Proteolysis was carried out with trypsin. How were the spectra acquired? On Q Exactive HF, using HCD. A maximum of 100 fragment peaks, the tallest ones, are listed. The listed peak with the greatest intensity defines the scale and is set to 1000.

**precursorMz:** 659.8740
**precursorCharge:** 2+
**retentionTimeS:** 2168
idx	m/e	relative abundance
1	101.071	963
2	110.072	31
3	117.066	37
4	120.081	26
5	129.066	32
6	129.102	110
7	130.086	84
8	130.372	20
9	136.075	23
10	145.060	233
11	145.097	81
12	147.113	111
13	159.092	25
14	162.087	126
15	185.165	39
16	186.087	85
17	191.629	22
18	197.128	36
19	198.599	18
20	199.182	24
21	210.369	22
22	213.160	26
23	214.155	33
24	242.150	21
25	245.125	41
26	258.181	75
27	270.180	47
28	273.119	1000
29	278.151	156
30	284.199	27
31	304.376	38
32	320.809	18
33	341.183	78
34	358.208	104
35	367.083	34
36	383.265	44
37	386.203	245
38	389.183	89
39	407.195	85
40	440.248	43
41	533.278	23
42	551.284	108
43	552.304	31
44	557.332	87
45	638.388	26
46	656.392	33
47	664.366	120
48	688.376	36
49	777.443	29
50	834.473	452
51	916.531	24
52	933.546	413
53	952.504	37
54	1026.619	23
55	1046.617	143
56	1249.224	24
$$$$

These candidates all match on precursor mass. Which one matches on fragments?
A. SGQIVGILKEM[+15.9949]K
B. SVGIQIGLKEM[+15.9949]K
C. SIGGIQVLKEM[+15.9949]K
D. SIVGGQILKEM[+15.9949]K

Choose A, SGQIVGILKEM[+15.9949]K. b and y ions matched to peaks: 10 for A, 4 for B, 3 for C and 4 for D.

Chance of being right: 99%
Identified fragments: imm Q at 101.071; a2+ at 117.066; y1-H2O+ at 129.102; y1-NH3+ at 130.086; b2+ at 145.060; y1+ at 147.113; int IV-CO at 185.165; int GQ at 186.087; int IV at 213.160; int QI-CO at 214.155; int QI at 242.150; a3+ at 245.125; int IVG at 270.180; b3+ at 273.119; int GIL at 284.199; a4+ at 358.208; int IVGI at 383.265; b4+ at 386.203; y4-H2O+ at 533.278; y4+ at 551.284; y5+ at 664.366; y6+ at 777.443; y7+ at 834.473; y8+ at 933.546; y9+ at 1046.617